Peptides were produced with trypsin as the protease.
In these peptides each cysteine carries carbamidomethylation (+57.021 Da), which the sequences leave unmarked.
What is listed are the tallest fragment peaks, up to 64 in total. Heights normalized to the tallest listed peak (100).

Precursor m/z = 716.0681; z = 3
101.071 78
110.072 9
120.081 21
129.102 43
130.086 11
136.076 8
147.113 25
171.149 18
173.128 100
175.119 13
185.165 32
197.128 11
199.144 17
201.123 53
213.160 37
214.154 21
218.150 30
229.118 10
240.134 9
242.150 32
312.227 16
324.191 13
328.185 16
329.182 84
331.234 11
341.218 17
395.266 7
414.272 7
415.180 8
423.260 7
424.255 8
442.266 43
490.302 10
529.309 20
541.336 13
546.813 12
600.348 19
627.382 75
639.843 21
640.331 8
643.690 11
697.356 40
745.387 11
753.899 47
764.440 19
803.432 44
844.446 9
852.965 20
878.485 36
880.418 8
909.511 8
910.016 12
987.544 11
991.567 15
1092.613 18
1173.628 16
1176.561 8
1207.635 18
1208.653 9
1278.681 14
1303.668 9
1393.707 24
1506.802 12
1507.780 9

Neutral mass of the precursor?
The neutral mass is 2145.182 Da, from (m/z − 1.00728) × 3.

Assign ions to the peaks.
101.071: Imm-Q, 110.072: Imm-H, 129.102: y1-H2O, 130.086: y1-NH3, 147.113: y1, 171.149: int. VV-CO, 173.128: a2, 185.165: int. LV-CO, 199.144: int. VV, 201.123: b2, 213.160: int. LV, 214.154: int. LQ-CO, 218.150: y2, 229.118: int. LD, 242.150: int. LQ, 312.227: int. LVV, 328.185: int. VLD, 329.182: b3, 331.234: y3, 341.218: int. QLV, 414.272: a4, 415.180: int. LDAD, 424.255: b4-H2O, 442.266: b4, 541.336: b5, 546.813: y10++, 627.382: y6, 639.843: y12++, 697.356: y13++, 745.387: y14-NH3++, 753.899: y14++, 764.440: y7, 803.432: y15++, 844.446: b16++, 852.965: y16++, 878.485: y8, 909.511: y17++, 910.016: y17++ M+1, 991.567: y9, 1092.613: y10, 1207.635: y11, 1278.681: y12, 1393.707: y13, 1506.802: y14

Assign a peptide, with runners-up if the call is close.
#1 SLQLVVLDADTINHPAQLAK - very high, 99%

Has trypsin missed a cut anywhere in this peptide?
The peptide contains none.

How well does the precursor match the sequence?
Using the theoretical m/z of 716.0671, one obtains an error of +1.4 ppm.